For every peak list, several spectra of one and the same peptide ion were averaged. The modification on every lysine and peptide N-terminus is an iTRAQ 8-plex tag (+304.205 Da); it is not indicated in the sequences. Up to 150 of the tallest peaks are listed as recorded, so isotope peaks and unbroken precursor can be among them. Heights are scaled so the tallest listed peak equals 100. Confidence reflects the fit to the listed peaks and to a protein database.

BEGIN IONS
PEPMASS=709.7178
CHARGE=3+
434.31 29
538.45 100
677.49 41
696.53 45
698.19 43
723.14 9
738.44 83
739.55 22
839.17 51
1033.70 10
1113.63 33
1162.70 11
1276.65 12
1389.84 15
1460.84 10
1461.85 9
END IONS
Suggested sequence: ESGVINEQ[Deamidated]NLAESK
Certainty: toss-up
Other contenders: ESGVINEQN[Deamidated]LAESK, long shot; ESGVIN[Deamidated]EQNLAESK, long shot
Localization is not certain.
Organism: Arabidopsis thaliana
Labelled peaks, taking the likeliest candidate: b1 = 434.31; y2 = 538.45; b4 = 677.49; y4 = 738.44; y4+i = 739.55; b13²⁺ = 839.17; b7 = 1033.70; b8 = 1162.70; b9 = 1276.65; b10 = 1389.84; b11 = 1460.84; b11+i = 1461.85

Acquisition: Organism: Arabidopsis thaliana. Spectra were acquired by CID fragmentation. The fragment scans are low resolution (about ±0.5 m/z).